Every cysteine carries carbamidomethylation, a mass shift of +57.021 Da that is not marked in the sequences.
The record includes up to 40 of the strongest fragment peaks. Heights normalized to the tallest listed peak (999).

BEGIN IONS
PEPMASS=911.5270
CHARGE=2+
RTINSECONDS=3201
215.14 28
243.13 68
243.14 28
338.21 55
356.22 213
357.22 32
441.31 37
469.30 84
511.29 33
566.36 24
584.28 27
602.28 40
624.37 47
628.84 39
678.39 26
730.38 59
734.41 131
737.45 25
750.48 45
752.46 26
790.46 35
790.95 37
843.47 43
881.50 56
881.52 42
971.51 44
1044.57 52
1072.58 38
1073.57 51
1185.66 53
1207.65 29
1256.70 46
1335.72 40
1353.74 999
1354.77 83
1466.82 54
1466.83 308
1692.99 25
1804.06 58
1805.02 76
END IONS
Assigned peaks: y4 at 602.28 | y5 at 730.38 | y6 at 843.47 | y7 at 971.51 | y8 at 1072.58 | y9 at 1185.66 | y10 at 1256.70 | y10++ at 628.84 | y11 at 1353.74 | y12 at 1466.83 | y13++ at 790.46 | y14 at 1692.99 | b2 at 243.13 | b3 at 356.22 | b4 at 469.30 | b5 at 566.36 | b7 at 750.48 | y4-H2O at 584.28 | y11-H2O at 1335.72 | b3-H2O at 338.21 | a2 at 215.14 | a4 at 441.31 | PALTQ internal at 511.29 | PALTQI internal at 624.37
Possible sequences:
1. ELILPALTQIKEYYK (firm)
PTMs: none
Calculated mass: 1821.0288 Da
Intensity explained: 75%
Backbone bonds with an ion: 11 of 14
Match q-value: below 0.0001
Measured neutral mass: 1821.039 Da
Order taken from the database: E12-K15

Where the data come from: Derived from Chryseobacterium nematophagum. Experimental condition: material: culture supernatant (secreted proteins); time: overnight culture; extract: TCA precipitation. Protease for the digest: trypsin. Analysis was carried out on timsTOF HT.